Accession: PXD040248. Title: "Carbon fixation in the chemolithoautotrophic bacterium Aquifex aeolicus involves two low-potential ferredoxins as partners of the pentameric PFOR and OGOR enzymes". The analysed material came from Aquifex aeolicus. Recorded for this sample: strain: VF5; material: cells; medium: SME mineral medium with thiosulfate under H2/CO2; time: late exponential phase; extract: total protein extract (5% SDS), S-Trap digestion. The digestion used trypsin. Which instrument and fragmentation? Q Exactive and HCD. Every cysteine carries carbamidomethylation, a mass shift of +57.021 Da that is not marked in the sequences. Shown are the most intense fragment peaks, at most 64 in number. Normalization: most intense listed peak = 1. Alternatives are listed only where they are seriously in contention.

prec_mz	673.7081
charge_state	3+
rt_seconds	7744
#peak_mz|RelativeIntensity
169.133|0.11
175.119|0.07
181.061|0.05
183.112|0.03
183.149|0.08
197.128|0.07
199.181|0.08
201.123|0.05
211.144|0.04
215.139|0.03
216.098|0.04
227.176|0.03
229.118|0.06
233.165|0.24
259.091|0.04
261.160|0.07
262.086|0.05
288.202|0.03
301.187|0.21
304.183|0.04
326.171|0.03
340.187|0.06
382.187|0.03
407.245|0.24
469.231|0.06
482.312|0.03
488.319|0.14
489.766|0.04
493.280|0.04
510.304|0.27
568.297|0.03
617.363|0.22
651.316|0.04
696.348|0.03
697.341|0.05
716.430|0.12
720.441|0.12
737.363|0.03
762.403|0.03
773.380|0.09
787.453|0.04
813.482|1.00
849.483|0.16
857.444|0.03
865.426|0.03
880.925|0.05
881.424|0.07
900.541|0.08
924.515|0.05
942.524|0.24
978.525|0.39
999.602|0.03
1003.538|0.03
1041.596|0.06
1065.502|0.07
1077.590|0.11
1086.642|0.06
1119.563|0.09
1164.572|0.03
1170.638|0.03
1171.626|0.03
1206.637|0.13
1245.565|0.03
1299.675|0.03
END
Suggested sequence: KGNPIPIEEVEPVESILR (confidence 99%)
Modifications: none
Formula: C90H151N23O29
Explained intensity: 74%
Bonds covered: 12 of 17
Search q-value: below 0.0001
Protein: Glutamate synthase [NADPH] large chain (gltB, O67512)
Protein positions: 854-871
Species: Aquifex aeolicus
Ions assigned:
- PV-CO internal, 169.133
- y1, 175.119
- SI-H2O internal, 183.112
- PI-CO internal, 183.149
- PV internal, 197.128
- IL-CO internal, 199.181
- SI internal, 201.123
- PI internal, 211.144
- IL internal, 227.176
- EV internal, 229.118
- EE internal, 259.091
- y2, 288.202
- b6++, 304.183
- VEP internal, 326.171
- PIE internal, 340.187
- y7++, 407.245
- PIEE internal, 469.231
- a5, 482.312
- y4, 488.319
- b9++, 489.766
- b5-NH3, 493.280
- b5, 510.304
- PIEEV internal, 568.297
- y5, 617.363
- PIEEVE internal, 697.341
- y6, 716.430
- b7, 720.441
- y7, 813.482
- b8, 849.483
- y8-H2O, 924.515
- y8, 942.524
- b9, 978.525
- y9, 1041.596
- b10, 1077.590
- y10, 1170.638
- b11, 1206.637
- y11, 1299.675
Likely interfering peptide: FLSQPFHVAEQFTGMPGK, charge 3, m/z 674.34; its peaks: b2 261.160, y3 301.187, y7 737.363, y8 865.426, y10 1065.502, y11 1164.572